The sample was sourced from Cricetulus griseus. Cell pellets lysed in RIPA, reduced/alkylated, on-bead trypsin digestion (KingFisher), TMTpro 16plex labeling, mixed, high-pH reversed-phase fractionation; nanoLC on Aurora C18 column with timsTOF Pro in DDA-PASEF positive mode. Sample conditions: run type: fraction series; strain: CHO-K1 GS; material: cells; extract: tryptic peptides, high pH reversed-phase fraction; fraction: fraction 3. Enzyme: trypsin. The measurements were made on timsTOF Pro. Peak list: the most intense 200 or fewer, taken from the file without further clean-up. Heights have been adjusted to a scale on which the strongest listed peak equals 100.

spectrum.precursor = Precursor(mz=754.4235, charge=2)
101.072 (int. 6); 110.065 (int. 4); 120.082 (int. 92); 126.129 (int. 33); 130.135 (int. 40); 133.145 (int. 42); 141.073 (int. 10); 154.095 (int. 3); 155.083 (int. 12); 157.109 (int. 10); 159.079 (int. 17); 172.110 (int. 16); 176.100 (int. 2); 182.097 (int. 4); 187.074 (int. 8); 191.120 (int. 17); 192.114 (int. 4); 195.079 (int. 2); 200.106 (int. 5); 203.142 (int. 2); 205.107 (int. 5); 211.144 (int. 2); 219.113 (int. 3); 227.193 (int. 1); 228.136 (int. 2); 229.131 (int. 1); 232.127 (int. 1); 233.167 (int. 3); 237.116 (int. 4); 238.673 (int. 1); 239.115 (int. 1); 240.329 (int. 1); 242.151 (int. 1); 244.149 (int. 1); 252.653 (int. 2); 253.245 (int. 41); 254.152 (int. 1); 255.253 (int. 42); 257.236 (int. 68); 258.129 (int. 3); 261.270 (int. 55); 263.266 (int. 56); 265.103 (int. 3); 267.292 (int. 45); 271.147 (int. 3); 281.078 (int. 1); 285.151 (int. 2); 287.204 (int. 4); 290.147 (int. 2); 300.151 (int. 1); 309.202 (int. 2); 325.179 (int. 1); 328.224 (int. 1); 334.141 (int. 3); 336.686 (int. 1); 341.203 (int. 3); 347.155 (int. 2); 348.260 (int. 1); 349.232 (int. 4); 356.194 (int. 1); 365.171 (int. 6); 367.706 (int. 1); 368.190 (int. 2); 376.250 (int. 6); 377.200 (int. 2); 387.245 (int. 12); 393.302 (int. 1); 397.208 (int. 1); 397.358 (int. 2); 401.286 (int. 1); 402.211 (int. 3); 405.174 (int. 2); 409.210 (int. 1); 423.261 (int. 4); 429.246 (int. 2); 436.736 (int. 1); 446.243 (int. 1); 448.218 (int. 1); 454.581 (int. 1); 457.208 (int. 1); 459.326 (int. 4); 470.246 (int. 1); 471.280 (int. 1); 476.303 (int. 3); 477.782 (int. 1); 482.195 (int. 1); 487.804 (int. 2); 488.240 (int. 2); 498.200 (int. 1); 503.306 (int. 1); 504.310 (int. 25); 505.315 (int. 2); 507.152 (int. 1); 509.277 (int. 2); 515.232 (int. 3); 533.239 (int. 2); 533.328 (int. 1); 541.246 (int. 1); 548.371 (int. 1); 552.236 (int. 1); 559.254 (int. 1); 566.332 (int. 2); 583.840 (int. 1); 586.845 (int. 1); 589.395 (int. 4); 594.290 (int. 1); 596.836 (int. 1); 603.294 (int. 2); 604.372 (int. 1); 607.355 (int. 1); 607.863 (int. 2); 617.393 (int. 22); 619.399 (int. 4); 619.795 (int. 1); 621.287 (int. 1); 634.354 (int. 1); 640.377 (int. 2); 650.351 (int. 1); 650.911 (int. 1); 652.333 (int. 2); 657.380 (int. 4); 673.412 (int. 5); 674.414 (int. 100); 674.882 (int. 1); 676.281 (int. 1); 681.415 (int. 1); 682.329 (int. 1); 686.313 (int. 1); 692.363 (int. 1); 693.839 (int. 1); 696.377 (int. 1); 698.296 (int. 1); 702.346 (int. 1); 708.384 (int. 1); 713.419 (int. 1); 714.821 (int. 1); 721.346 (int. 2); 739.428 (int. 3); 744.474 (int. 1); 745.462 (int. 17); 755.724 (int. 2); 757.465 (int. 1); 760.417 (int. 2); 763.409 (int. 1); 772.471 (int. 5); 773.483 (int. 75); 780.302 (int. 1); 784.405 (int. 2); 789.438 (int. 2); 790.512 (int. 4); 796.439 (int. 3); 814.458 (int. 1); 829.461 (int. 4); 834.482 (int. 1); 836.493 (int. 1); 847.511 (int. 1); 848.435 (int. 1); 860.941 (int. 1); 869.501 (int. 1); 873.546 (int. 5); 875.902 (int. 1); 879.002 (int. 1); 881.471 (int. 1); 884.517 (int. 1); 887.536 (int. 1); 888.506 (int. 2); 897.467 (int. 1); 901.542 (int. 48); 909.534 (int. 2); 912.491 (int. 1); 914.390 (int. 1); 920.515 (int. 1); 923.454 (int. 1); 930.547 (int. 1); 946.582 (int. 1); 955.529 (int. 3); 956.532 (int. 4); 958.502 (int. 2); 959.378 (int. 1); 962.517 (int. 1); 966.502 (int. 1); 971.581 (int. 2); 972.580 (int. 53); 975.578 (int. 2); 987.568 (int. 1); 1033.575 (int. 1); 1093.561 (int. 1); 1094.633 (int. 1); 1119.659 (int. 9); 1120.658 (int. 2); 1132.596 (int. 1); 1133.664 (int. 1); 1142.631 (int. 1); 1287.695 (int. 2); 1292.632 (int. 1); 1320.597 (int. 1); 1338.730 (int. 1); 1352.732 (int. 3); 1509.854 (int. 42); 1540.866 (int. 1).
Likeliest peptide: (tmtpro)-AQLGVQAFADAL
Reliability: very high, 99%
Formula: C62[13C]7H111N15[15N]2O20
Backbone bonds with an ion: 8 of 11
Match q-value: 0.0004
Specificity: one end was not made by the enzyme
Order taken from the database: F8-D10, A11-L12
Peak labels:
203.142 → y2 +AL
1132.596 → y11
376.250 → b1 +(tmtpro)-A
504.310 → b2 +Q
617.393 → b3 +L
674.414 → b4 +G
773.483 → b5 +V
901.542 → b6 +Q
972.580 → b7 +A
884.517 → b6-NH3
1287.695 → b10-H2O
348.260 → a1
589.395 → a3
873.546 → a6
219.113 → int AF
228.136 → int VQ
242.151 → int QL
290.147 → int AFA
334.141 → int FAD
356.194 → int GVQA
405.174 → int AFAD
446.243 → int VQAF
101.072 → Q immonium
120.082 → F immonium
126.129 → reporter ion
130.135 → reporter ion
133.145 → reporter ion
505.315 → b2 isotope